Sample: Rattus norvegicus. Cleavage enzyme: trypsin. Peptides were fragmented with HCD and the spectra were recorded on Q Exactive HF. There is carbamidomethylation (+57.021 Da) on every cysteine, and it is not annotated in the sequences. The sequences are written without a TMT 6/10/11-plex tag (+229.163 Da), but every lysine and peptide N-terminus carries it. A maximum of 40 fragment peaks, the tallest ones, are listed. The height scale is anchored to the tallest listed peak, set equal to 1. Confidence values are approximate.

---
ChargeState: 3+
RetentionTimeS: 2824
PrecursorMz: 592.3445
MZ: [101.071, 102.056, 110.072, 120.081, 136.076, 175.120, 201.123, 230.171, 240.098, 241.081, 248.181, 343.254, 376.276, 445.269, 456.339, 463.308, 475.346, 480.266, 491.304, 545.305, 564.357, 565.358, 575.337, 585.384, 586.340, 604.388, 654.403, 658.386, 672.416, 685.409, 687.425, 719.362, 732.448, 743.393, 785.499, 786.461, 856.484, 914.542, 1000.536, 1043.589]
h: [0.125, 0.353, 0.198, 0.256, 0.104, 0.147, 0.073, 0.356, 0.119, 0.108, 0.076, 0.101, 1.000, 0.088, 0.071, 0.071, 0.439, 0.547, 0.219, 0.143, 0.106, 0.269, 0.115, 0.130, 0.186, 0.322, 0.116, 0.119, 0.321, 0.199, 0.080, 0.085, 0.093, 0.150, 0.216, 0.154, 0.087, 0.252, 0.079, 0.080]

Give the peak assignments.
101.071 Imm-Q, 102.056 Imm-E, 201.123 internal SL, 230.171 intact tag, 343.254 b1, 376.276 y1, 456.339 b2, 475.346 y2, 585.384 b3, 586.340 parent-H2O(3+), 604.388 y3, 654.403 b4-H2O, 672.416 b4, 732.448 y4, 785.499 b5, 914.542 b6, 1043.589 b7

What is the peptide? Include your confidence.
LLESLEEQEVK
How sure: 99%

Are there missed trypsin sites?
There are none.